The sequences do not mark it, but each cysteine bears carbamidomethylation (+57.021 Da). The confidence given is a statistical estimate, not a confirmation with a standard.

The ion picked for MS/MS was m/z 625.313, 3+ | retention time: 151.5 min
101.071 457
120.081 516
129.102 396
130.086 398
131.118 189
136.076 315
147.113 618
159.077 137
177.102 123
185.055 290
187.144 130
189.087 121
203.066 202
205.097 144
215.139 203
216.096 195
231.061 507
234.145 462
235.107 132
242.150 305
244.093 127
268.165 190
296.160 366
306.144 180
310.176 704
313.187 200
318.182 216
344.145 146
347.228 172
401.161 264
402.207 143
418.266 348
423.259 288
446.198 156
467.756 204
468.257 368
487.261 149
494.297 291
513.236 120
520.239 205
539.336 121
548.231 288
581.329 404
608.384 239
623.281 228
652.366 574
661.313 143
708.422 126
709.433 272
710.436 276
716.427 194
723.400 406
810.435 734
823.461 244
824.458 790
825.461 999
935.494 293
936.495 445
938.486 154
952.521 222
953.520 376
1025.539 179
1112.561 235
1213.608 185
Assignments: 810.44 y8; 147.11 y1; 652.37 y6; 120.08 immonium F; 231.06 b2; 234.15 y2; 101.07 immonium Q; 723.40 y7; 581.33 y5; 130.09 y1-NH3; 129.10 y1-H2O; 418.27 y4; 136.08 immonium Y; 548.23 b5; 401.16 b4; 1112.56 y11; 318.18 int(LGF); 520.24 a5; 203.07 a2; 1213.61 y12; 306.14 int(AAY); 1025.54 y10; 347.23 y3; 938.49 y9; 344.15 b3; 661.31 b6
Suggested sequence: DDLGFITSSQSAAYAISK - near certain, 99%
PTMs: none
Molecular formula: C82H128N20O30
Protein: Glucose-6-phosphate exchanger SLC37A4 (SLC37A4, O43826)
Location: 47-64
Protein's organism: Homo sapiens
Precursor neutral mass: 1872.917 Da

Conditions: Derived from Homo sapiens. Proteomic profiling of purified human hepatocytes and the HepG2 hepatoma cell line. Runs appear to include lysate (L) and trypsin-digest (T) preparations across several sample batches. Sample conditions: method: Q Exactive, LC-MS/MS. Proteins were digested with trypsin. The method of fragmentation was HCD.